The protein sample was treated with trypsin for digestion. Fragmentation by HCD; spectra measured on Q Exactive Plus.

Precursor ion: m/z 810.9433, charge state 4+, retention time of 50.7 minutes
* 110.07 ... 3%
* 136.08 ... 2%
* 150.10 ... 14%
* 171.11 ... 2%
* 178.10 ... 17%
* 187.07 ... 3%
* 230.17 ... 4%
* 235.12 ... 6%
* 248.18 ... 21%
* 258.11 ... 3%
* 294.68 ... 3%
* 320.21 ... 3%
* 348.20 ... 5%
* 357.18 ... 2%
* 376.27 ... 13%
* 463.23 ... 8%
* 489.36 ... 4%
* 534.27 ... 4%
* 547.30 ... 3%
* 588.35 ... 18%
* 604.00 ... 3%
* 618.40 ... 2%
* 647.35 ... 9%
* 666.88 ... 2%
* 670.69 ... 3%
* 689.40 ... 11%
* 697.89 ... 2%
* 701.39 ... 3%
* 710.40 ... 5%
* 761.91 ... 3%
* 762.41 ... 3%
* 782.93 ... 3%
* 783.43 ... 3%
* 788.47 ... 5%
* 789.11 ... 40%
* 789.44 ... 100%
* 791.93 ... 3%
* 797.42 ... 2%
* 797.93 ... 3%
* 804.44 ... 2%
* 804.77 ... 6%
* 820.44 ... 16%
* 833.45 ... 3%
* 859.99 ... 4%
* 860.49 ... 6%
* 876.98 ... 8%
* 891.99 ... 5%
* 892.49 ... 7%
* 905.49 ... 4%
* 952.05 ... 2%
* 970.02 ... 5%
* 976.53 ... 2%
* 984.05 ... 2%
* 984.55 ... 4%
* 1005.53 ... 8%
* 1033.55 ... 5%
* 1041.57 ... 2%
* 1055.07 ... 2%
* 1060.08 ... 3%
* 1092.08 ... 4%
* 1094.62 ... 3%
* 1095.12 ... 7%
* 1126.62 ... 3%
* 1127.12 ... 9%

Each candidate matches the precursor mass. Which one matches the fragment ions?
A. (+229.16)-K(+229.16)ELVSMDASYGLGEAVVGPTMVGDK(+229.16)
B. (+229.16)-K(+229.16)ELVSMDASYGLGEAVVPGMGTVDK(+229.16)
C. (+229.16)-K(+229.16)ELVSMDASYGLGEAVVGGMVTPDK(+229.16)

The answer is (+229.16)-K(+229.16)ELVSMDASYGLGEAVVGGMVTPDK(+229.16), option C.

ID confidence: high
What each peak is: 376.27 is y1, 588.35 is y3, 294.68 is y3²⁺, 689.40 is y4, 788.47 is y5, 976.53 is y7, 1033.55 is y8, 666.88 is b8²⁺, 710.40 is b9²⁺, 791.93 is b10²⁺, 820.44 is b11²⁺, 876.98 is b12²⁺, 905.49 is b13²⁺, 970.02 is b14²⁺, 1005.53 is b15²⁺, 1055.07 is b16²⁺, 701.39 is b9-H2O²⁺, 782.93 is b10-H2O²⁺, 258.11 is internal GEA, 357.18 is internal GLGE, 136.08 is Imm-Y, 230.17 is tag ion, 783.43 is b10-H2O²⁺ 13C